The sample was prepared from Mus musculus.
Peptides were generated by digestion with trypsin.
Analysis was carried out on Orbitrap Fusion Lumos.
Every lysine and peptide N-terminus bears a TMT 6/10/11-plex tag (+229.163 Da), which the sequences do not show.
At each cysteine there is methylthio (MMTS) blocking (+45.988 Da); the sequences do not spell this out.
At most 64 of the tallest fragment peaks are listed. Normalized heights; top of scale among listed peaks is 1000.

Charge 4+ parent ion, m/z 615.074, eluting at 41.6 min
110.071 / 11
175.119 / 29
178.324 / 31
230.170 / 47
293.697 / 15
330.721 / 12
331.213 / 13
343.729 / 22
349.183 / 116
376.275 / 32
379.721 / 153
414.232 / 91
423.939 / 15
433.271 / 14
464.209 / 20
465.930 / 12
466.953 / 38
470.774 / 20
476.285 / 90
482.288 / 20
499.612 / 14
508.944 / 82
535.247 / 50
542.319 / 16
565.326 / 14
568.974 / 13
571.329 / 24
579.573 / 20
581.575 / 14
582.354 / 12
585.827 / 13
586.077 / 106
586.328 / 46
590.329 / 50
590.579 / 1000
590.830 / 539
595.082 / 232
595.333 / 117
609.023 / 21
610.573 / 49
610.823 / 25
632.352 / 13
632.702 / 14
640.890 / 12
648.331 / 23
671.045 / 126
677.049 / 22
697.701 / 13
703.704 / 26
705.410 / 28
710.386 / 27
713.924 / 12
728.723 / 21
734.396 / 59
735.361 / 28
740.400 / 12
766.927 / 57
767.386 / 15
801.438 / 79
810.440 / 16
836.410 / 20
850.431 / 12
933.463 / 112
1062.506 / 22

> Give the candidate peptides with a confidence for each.
LSRGDS[Phospho]LKEPTSIADSSR
Assignment confidence: 0.99

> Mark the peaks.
[(590.579, "precursor-H3PO4⁴⁺"), (590.830, "precursor-H3PO4⁴⁺ iso1"), (379.721, "b5²⁺"), (349.183, "y3"), (933.463, "y9"), (414.232, "b6-H3PO4²⁺"), (508.944, "b9³⁺"), (801.438, "y13-H3PO4²⁺"), (766.927, "y12²⁺"), (535.247, "y5"), (610.573, "precursor-H2O⁴⁺"), (230.170, "intact tag"), (175.119, "y1"), (735.361, "y7"), (710.386, "y11²⁺"), (703.704, "b15³⁺"), (610.823, "precursor-NH3⁴⁺"), (648.331, "y6"), (1062.506, "y10"), (464.209, "y4"), (470.774, "b7-H3PO4²⁺"), (836.410, "y8"), (767.386, "internal S[Phospho]LKE"), (293.697, "b3²⁺"), (465.930, "b8³⁺"), (850.431, "y13²⁺"), (713.924, "b9-H3PO4²⁺")]

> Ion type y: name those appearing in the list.
y1, y3, y4, y5, y6, y7, y8, y9, y10, y11, y12 and y13.